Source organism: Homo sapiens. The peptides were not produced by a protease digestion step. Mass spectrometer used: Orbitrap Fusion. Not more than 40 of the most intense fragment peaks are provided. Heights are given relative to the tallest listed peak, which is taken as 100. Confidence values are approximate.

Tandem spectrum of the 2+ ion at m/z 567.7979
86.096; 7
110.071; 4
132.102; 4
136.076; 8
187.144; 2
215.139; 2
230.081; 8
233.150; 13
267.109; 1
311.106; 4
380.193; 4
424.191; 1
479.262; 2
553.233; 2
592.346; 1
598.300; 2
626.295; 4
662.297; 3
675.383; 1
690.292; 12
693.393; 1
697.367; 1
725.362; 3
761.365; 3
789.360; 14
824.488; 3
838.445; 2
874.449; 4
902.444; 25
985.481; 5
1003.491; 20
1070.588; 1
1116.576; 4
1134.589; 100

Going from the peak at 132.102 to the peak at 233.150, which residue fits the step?
The observed gap, 101.048, agrees with the residue mass of threonine (T), 101.048.

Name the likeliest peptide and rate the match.
YM[Oxidation]LEHVITL - very high, 99%

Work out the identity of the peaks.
[(132.102, "y1"), (233.150, "y2"), (824.488, "y7"), (311.106, "b2"), (424.191, "b3"), (553.233, "b4"), (690.292, "b5"), (789.360, "b6"), (902.444, "b7"), (1003.491, "b8"), (215.139, "y2-H2O"), (693.393, "y6-H2O"), (626.295, "b5-CH4SO"), (725.362, "b6-CH4SO"), (838.445, "b7-CH4SO"), (985.481, "b8-H2O"), (662.297, "a5"), (761.365, "a6"), (874.449, "a7"), (1134.589, "p"), (267.109, "internal-EH"), (380.193, "internal-LEH"), (479.262, "internal-LEHV"), (86.096, "immonium L/I"), (110.071, "immonium H"), (136.076, "immonium Y")]

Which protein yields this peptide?
Kinetochore-associated protein 1 (KNTC1, P50748), residues 1575 to 1583.

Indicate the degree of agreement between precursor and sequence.
Theoretical m/z = 567.7968, thus error = +1.9 ppm.

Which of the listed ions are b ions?
b2, b3, b4, b5, b6, b7 and b8.

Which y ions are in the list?
y1, y2 and y7.